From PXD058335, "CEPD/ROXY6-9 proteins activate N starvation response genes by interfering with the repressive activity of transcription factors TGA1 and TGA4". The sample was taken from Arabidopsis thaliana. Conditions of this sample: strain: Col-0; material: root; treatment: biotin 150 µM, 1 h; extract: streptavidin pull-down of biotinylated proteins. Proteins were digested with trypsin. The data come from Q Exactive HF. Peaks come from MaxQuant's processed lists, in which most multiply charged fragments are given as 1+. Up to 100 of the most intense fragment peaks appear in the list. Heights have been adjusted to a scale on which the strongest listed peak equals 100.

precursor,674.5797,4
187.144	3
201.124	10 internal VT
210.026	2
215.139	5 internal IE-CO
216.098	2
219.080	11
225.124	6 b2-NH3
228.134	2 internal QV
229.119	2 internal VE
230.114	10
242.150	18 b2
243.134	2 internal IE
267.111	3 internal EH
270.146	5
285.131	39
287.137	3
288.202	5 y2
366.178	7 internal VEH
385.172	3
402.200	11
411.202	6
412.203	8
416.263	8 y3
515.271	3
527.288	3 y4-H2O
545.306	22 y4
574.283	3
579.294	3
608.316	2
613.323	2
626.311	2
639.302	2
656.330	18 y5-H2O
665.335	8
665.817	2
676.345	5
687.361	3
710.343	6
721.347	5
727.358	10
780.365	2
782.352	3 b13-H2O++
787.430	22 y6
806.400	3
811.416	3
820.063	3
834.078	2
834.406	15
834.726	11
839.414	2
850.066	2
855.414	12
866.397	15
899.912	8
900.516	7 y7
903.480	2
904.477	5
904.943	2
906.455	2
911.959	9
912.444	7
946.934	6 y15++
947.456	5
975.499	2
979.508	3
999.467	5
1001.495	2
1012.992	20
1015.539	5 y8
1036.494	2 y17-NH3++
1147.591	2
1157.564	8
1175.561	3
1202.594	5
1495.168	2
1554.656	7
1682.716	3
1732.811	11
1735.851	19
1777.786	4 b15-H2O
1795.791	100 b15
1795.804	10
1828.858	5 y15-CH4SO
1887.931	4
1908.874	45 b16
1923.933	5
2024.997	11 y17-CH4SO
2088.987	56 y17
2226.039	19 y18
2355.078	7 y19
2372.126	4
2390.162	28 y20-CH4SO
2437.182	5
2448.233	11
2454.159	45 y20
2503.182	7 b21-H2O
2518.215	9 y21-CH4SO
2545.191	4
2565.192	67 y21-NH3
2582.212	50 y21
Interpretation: IQVEHPVTEM[Oxidation]IYSVDLIEEQIR with a calcium ion in place of two protons (+37.947 Da) (unlocalised)
Certainty: strong